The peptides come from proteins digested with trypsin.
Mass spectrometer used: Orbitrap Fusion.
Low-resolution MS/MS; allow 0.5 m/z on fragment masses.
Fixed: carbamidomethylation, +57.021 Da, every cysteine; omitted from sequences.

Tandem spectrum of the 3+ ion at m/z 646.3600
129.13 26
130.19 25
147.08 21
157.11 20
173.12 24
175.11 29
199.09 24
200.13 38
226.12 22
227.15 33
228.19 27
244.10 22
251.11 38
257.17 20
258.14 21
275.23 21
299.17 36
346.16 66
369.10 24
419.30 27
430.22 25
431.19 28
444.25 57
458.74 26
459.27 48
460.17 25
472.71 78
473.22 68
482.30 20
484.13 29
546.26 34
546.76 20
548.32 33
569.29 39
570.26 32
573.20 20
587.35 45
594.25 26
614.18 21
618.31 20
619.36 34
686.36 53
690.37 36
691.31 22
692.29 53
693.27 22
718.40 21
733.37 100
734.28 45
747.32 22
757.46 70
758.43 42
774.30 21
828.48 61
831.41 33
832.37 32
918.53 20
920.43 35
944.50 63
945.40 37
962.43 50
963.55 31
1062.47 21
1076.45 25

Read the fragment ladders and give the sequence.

The precursor has m/z 646.3600 and charge 3+, which gives a neutral mass of 1936.058 Da.

Stepping through the y ions from the C-terminus, beginning from water plus a proton (19.018):
y1 147.08: +128.06 = K/Q
y2 275.23: +128.15 = K/Q
y3 346.16: +70.93 = A
y4 459.27: +113.11 = L/I
y5 587.35: +128.08 = K/Q
y6 686.36: +99.01 = V
y7 757.46: +71.10 = A
y8 828.48: +71.02 = A
Interval from the last y ion to the full peptide (MH+): 1108.59 = a gap that this step does not resolve

b series, read from the N-terminus, starting from a proton (1.007):
b2 227.15: +226.14 = tentatively E + P, or L/I + L/I, order unknown
b? 548.32: +321.17 = a gap that this step does not resolve
b? 619.36: +71.04 = A
b? 690.37: +71.01 = A
b? 747.32: +56.95 = G
b? 962.43: +215.11 = tentatively K/Q + S, or N + T, order unknown

The complement of y 828.48 lies 147.16 from b 962.43: perhaps F, or M(+15.99)

So far the sequence reads <226.14><321.17>AAG<215.11><147.16>AAV(K/Q)LA(K/Q)(K/Q), with masses in place of the unread parts. Mass does not tell L from I, so L stands for either.

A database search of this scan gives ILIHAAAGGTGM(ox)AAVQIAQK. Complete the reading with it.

IL accounts for the 226.14 gap (calc. 226.168).
IHA accounts for the 321.17 gap (calc. 321.180).
GTG accounts for the 215.11 gap (calc. 215.091).
M(ox) accounts for the 147.16 gap (calc. 147.035).
The peptide's calculated mass is 1936.056 Da.

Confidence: high, 99%
Peak identities: y1+ 147.08, a2+ 199.09, b2+ 227.15, y2-H2O+ 257.17, y2-NH3+ 258.14, y2+ 275.23, y3+ 346.16, y4+ 459.27, b5+ 548.32, y5-H2O+ 569.29, y5+ 587.35, b6+ 619.36, y6+ 686.36, b7+ 690.37, b8+ 747.32, y7+ 757.46, y7+ 13C 758.43, y8+ 828.48, b11+ 962.43, b11+ 13C 963.55